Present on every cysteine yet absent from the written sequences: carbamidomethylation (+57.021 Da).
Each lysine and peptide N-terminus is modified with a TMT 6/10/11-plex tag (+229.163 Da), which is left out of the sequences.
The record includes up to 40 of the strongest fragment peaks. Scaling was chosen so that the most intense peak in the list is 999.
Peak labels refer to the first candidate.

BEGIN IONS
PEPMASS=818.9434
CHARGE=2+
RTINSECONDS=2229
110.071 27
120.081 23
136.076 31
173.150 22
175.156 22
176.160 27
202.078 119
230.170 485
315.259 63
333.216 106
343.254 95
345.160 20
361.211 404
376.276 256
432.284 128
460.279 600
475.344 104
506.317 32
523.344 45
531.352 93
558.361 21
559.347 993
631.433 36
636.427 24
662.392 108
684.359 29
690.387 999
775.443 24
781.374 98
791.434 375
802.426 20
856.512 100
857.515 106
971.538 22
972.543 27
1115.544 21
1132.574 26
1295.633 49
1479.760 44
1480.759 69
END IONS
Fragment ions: 230.170 is tag ion, 376.276 is y1, 857.515 is y5 isotope, 856.512 is y5, 781.374 is b4, 343.254 is b1, 315.259 is a1, 523.344 is y2, 506.317 is b2, 136.076 is immonium Y, 972.543 is y6 isotope, 636.427 is y3, 120.081 is immonium F, 971.538 is y6
ID: IYCN(deam)GYLFK
ID confidence: 0.90
PTMs: deamidation on N4
Formula: C72[13C]8H119N13[15N]2O19S
Theoretical neutral mass: 1635.8736 Da
Mass error: -0.9 ppm
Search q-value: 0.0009
Neutral mass: 1635.872 Da
Residues the ladder does not order: G5-Y6

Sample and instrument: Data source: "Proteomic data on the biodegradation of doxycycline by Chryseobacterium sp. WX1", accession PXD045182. organism=Chryseobacterium sp. P567. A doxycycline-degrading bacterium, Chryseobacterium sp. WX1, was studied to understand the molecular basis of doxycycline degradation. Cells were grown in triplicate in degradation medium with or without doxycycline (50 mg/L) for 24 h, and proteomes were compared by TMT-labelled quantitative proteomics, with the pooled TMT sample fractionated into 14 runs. Conditions of this sample: strain: WX1; material: cells; time: 24 h; medium: doxycycline degradation medium. Protein digestion was performed with trypsin. Instrument: Orbitrap Exploris 480, HCD.